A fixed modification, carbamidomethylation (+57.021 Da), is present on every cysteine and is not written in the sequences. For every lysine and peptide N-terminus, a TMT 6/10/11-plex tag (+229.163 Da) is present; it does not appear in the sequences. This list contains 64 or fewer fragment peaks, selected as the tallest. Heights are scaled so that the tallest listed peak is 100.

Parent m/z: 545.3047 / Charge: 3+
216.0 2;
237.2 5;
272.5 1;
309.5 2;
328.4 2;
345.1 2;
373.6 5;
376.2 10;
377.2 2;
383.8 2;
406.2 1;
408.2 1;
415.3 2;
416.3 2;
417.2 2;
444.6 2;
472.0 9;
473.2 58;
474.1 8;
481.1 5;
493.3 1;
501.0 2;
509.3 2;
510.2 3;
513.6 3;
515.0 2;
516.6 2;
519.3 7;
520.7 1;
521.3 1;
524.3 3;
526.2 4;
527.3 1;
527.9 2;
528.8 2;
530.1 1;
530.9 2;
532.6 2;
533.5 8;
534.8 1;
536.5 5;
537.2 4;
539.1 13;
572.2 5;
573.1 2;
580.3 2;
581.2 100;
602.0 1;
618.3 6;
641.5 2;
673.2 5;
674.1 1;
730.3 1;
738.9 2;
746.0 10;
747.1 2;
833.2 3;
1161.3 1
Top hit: ASMVQSQEAPK (99%)
PTMs: only the fixed ones; Chemical formula: C64[13C]8H122N16[15N]2O22S; Monoisotopic mass: 1632.8911 Da; Precursor mass error: +0.7 ppm; Share of listed intensity explained: 79%; Backbone bonds with an ion: 7 of 10; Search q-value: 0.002; Precursor neutral mass: 1632.892 Da; Order not shown by the fragments: A1-M3, E8-A9
Marked peaks: {"y_1": 376.2, "y_2": 473.2, "y_2++": 237.2, "y_4": 673.2, "y_6++": 444.6, "b_3": 519.3, "b_4": 618.3, "b_5": 746.0, "b_5++": 373.6, "b_6": 833.2, "b_6++": 417.2, "b_7++": 481.1, "b_9++": 581.2, "y_3-H2O": 526.2, "b_3-H2O": 501.0, "b_7-H2O++": 472.0, "b_9-H2O++": 572.2, "prec-H2O+++": 539.1, "y_1 13C": 377.2, "y_2 13C": 474.1, "y_3-H2O 13C": 527.3, "y_4 13C": 674.1, "b_5 13C": 747.1}

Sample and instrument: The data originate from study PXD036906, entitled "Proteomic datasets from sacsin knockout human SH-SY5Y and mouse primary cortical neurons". Species sampled: Mus musculus. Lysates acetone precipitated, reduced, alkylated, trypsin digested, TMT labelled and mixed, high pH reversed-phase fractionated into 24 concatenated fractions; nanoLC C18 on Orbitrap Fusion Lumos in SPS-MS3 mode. Enzyme used for proteolysis: trypsin. The technique used to fragment the peptides was CID. Fragment masses are of low resolution, good to about 0.5 m/z.